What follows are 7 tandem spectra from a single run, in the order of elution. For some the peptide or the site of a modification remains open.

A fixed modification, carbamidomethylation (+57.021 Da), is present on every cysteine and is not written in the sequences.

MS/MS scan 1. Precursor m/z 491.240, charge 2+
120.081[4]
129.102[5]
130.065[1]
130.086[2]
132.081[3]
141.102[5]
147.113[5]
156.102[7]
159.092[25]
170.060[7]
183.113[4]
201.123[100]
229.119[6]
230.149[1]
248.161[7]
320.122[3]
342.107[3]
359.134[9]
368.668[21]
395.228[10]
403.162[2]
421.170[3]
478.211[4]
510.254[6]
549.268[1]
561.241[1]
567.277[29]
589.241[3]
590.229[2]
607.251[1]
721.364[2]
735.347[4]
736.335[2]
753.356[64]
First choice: DIWGDFTK, probability 99%
Modifications: none
Backbone bonds with an ion: 6 of 7
Annotation:
ion	m/z
imm(F)	120.081
y1-H2O+	129.102
y1-NH3+	130.086
y1+	147.113
imm(W)	159.092
a2+	201.123
b2+	229.119
y2-H2O+	230.149
y2+	248.161
int(GDF)	320.122
int(WGD)	359.134
y6-NH3++	368.668
y3+	395.228
int(GDFT)	421.170
y4+	510.254
y5-H2O+	549.268
y5+	567.277
y6-H2O+	735.347
y6-NH3+	736.335
y6+	753.356

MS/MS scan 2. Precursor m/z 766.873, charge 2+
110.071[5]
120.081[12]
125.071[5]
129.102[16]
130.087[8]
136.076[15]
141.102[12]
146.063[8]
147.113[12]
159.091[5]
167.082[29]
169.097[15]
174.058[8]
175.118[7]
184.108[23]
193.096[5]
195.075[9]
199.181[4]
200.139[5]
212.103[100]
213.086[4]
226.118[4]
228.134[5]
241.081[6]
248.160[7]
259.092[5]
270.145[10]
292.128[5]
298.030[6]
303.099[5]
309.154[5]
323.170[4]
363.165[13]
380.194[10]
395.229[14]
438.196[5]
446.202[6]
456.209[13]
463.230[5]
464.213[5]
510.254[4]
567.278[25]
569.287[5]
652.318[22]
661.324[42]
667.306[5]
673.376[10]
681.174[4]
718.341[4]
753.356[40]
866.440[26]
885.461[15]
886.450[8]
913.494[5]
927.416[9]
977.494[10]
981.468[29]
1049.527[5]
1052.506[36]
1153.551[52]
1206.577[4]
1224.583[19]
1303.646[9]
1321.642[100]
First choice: PNPATADIWGDFTK, probability 99%
Modifications: none
Backbone bonds with an ion: 13 of 13
Annotation:
ion	m/z
imm(F)	120.081
y1-H2O+	129.102
y1-NH3+	130.087
int(PA-CO)	141.102
y1+	147.113
imm(W)	159.091
int(PA)	169.097
a2+	184.108
b2-NH3+	195.075
b2+	212.103
y2+	248.160
int(PAT)	270.145
b3-NH3+	292.128
b3+	309.154
b4-NH3+	363.165
b4+	380.194
y3+	395.229
int(PATAD)	456.209
b5-H2O+	463.230
b5-NH3+	464.213
y4+	510.254
y5+	567.278
y12-H2O++	652.318
y12++	661.324
b7+	667.306
y13++	718.341
y6+	753.356
y7+	866.440
y8+	981.468
y9+	1052.506
y10+	1153.551
y11-H2O+	1206.577
y11+	1224.583
y12+	1321.642

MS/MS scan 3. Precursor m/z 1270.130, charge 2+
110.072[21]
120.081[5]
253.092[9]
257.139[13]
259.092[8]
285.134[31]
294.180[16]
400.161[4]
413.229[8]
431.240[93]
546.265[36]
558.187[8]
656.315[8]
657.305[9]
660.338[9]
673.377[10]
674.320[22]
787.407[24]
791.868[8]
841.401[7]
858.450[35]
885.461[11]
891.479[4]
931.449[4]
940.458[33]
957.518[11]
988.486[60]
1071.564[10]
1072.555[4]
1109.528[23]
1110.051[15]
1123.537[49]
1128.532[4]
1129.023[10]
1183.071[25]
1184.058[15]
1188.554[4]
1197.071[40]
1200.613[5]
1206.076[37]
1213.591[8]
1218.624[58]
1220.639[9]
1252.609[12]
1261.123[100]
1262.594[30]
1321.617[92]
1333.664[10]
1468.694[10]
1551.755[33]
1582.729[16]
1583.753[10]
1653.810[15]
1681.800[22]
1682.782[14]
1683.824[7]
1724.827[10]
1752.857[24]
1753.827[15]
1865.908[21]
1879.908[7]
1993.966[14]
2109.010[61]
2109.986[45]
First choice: IGIGFGDRGDAFDFNVALQDHFK, probability 90%
Modifications: none
Backbone bonds with an ion: 15 of 22
Annotation:
ion	m/z
imm(H)	110.072
imm(F)	120.081
int(DH)	253.092
int(HF-CO)	257.139
int(HF)	285.134
y2+	294.180
int(DHF)	400.161
y3-H2O+	413.229
y3+	431.240
y4+	546.265
y5-H2O+	656.315
y5-NH3+	657.305
b7+	660.338
y5+	674.320
y6+	787.407
b15++	791.868
b16++	841.401
y7+	858.450
y16-H2O++	931.449
y16++	940.458
y8+	957.518
b10+	988.486
y9+	1071.564
b21++	1123.537
y20++	1128.532
b22-NH3++	1188.554
b22++	1197.071
y10-H2O+	1200.613
y22++	1213.591
y10+	1218.624
prec-H2O++	1261.123
b13+	1321.617
y11+	1333.664
b14+	1468.694
y13+	1551.755
b15+	1582.729
a16+	1653.810
b16+	1681.800
b17+	1752.857
b18+	1865.908
y16+	1879.908
b19+	1993.966
b20+	2109.010

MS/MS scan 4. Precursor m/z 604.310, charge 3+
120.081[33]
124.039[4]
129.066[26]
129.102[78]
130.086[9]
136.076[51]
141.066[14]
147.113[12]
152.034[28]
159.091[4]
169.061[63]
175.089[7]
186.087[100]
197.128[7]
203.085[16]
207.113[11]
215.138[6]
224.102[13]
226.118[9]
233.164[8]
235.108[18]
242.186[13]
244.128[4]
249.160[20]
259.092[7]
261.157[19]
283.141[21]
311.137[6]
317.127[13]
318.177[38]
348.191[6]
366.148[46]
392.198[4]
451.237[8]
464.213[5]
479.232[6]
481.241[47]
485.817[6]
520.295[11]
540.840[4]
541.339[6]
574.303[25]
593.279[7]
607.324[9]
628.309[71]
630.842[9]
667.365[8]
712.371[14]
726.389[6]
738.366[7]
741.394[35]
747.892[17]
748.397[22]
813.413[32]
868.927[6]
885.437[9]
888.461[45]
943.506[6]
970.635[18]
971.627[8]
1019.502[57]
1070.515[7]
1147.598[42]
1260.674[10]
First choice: GQMAYIKLEDRTSGEL, probability 90%
Modifications: none
Backbone bonds with an ion: 6 of 15
Annotation:
ion	m/z
imm(Y)	136.076
b2-NH3+	169.061
b2+	186.087
b3+	317.127
int(AYI)	348.191
int(MAY)	366.148
int(MAYI)	479.232
y10++	574.303
y11++	630.842
y12++	712.371
b13-H2O++	738.366
y13++	747.892
y13++ isotope	748.397
y14++	813.413
y15-NH3++	868.927
b8-NH3+	888.461
y9+	1019.502
y10+	1147.598
y11+	1260.674

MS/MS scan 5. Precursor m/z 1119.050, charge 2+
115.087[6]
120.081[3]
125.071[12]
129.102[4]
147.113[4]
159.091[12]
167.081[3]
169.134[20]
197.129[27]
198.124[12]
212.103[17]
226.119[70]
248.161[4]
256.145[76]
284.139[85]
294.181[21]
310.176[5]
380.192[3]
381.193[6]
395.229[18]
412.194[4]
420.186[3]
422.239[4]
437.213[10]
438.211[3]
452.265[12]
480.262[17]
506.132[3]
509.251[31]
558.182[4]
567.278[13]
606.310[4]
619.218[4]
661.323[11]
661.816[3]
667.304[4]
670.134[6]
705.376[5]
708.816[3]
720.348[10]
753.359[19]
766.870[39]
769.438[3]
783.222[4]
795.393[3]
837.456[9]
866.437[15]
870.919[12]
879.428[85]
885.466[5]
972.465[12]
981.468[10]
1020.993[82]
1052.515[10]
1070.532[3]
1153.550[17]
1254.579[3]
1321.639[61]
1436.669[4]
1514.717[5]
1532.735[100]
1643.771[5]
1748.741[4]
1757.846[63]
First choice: PVPWPQPNPATADIWGDFTK, probability 99%
Modifications: none
Backbone bonds with an ion: 15 of 19
Annotation:
ion	m/z
imm(F)	120.081
y1-H2O+	129.102
y1+	147.113
imm(W)	159.091
a2+	169.134
b2+	197.129
int(PQ-CO)	198.124
int(PN)	212.103
int(PQ)	226.119
y2+	248.161
int(PW-CO)	256.145
int(PW)	284.139
b3+	294.181
int(PNPA)	380.192
int(PWP)	381.193
y3+	395.229
int(WPQ)	412.194
int(PQPN)	437.213
a4+	452.265
b4+	480.262
int(PWPQ)	509.251
y5+	567.278
y12++	661.323
b6+	705.376
int(PWPQPN)	720.348
y6+	753.359
y14++	766.870
y7+	866.437
y16-NH3++	870.919
y16++	879.428
y17++	972.465
y8+	981.468
y18++	1020.993
y9+	1052.515
y19++	1070.532
y10+	1153.550
y12+	1321.639
y14-H2O+	1514.717
y14+	1532.735
y15-NH3+	1643.771
y16+	1757.846

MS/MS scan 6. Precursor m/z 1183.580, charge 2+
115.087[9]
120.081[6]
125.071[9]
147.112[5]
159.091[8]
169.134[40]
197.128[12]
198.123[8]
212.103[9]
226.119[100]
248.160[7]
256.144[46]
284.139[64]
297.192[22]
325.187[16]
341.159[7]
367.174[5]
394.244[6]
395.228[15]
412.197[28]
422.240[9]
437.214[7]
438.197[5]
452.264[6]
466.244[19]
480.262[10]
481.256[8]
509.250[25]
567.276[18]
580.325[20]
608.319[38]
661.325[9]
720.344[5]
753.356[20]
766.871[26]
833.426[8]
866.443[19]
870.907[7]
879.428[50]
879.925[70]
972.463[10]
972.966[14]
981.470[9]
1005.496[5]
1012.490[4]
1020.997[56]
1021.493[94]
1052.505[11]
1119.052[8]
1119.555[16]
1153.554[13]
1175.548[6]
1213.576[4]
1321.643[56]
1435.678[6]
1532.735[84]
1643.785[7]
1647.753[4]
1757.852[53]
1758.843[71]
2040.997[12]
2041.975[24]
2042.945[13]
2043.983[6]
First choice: GAPVPWPQPNPATADIWGDFTK selected as M+1, probability 60%; alternatively GAPVPWPQ(deam)PNPATADIWGDFTK, probability 25%
The extra dalton could be deamidation or an isotope peak.
Annotation under the best match:
ion	m/z
imm(F)	120.081
y1+	147.112
imm(W)	159.091
int(PV-CO)	169.134
int(PV)	197.128
a3+	198.123
int(PN)	212.103
b3+	226.119
y2+	248.160
int(PW-CO)	256.144
int(PW)	284.139
a4+	297.192
b4+	325.187
a5+	394.244
y3+	395.228
int(WPQ)	412.197
b5+	422.240
int(PQPN)	437.214
int(PVPW)	480.262
int(PWPQ)	509.250
y5+	567.276
a6+	580.325
b6+	608.319
y12++	661.325
int(PWPQPN)	720.344
y6+	753.356
y14++	766.871
b8+	833.426
y7+	866.443
y16-NH3++	870.907
y16++	879.428
y16++ isotope	879.925
y17++	972.463
y17++ isotope	972.966
y8+	981.470
y18-NH3++	1012.490
y18++	1020.997
y18++ isotope	1021.493
y9+	1052.505
y20++	1119.052
y20++ isotope	1119.555
y10+	1153.554
y12+	1321.643
y13+	1435.678
y14+	1532.735
y16+	1757.852
y16+ isotope	1758.843
y18+	2040.997

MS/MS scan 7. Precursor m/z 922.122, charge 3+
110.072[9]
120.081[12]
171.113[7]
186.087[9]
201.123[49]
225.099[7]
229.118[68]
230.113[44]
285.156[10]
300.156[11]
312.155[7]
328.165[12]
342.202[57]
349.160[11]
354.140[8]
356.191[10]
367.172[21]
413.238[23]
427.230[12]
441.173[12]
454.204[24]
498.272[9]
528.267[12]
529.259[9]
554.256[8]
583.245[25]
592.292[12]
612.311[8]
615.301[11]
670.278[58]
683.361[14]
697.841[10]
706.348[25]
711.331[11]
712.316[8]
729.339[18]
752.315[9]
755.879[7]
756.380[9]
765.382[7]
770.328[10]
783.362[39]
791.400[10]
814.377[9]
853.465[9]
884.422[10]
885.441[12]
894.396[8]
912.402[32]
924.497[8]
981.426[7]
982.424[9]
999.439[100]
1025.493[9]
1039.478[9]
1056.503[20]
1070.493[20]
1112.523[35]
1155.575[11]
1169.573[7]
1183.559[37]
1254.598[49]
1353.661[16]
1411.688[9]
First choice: DLIADSNPMVVANAVAALSEISESHPN, probability 99%
Modifications: none
Backbone bonds with an ion: 20 of 26
Annotation:
ion	m/z
imm(H)	110.072
int(VA)	171.113
int(AN)	186.087
a2+	201.123
int(SH)	225.099
b2+	229.118
y2+	230.113
int(VAN)	285.156
int(IAD)	300.156
b3+	342.202
y3-H2O+	349.160
int(ESH)	354.140
int(VANA)	356.191
y3+	367.172
b4+	413.238
int(SESH)	441.173
y4+	454.204
int(PMVVA)	498.272
b5+	528.267
y5+	583.245
b6+	615.301
y6+	670.278
b7-H2O+	711.331
b7-NH3+	712.316
b7+	729.339
y7+	783.362
y8-H2O+	894.396
y8+	912.402
y9-H2O+	981.426
y9+	999.439
b10-NH3+	1039.478
b10+	1056.503
y10+	1112.523
b11+	1155.575
y11+	1183.559
y12+	1254.598
y13+	1353.661
b14+	1411.688

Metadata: The sample was prepared from Homo sapiens. Precursor fragmentation: HCD.